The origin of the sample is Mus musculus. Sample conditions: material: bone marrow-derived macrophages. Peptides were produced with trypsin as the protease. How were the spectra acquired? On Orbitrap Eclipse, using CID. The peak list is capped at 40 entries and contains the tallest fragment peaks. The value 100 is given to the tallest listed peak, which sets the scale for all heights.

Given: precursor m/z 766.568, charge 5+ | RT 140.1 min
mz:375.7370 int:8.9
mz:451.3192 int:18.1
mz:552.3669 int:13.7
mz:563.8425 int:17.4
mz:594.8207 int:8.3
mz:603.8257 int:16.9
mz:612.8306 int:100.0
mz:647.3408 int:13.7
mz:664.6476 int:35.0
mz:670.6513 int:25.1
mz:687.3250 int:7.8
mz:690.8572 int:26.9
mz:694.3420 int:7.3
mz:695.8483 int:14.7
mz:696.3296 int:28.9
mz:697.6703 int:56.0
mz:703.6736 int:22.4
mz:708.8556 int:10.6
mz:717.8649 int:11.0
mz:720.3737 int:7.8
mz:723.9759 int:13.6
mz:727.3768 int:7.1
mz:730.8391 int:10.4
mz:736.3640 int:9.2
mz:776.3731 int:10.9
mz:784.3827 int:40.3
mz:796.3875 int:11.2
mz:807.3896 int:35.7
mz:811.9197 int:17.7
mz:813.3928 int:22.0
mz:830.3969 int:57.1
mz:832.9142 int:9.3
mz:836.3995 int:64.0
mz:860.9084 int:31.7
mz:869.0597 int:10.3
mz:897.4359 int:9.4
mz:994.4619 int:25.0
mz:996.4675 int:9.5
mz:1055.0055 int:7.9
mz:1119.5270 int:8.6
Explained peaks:
| m/z | ion |
|---|---|
| 451.3192 | y1 +K(tmtpro) |
| 552.3669 | y2 +T |
| 375.7370 | y4²⁺ +PT |
| 612.8306 | y8²⁺ |
| 696.3296 | y9²⁺ +S(ph) |
| 796.3875 | y11²⁺ +LS |
| 860.9084 | y12²⁺ +E |
| 776.3731 | b10²⁺ |
| 832.9142 | b11²⁺ +L |
| 897.4359 | b12²⁺ +E |
| 670.6513 | b14³⁺ +DT |
| 1055.0055 | b15²⁺ +V |
| 703.6736 | b15³⁺ |
| 1119.5270 | b16²⁺ +E |
| 784.3827 | b17³⁺ +L |
| 813.3928 | b18³⁺ +S |
| 869.0597 | b19³⁺ +S(ph) |
| 563.8425 | y8-H3PO4²⁺ |
| 603.8257 | y8-H2O²⁺ |
| 647.3408 | y9-H3PO4²⁺ |
| 687.3250 | y9-H2O²⁺ |
| 690.8572 | y10-H3PO4²⁺ |
| 730.8391 | y10-H2O²⁺ |
| 811.9197 | y12-H3PO4²⁺ |
| 996.4675 | b14-H2O²⁺ |
Match: (tmtpro)-HQVRT(ph)PS(ph)PLALEDTVELSS(ph)PPLS(ph)PTTK(tmtpro)
Reliability: 65%
Close rivals: none found
Neutral mass: 3827.804 Da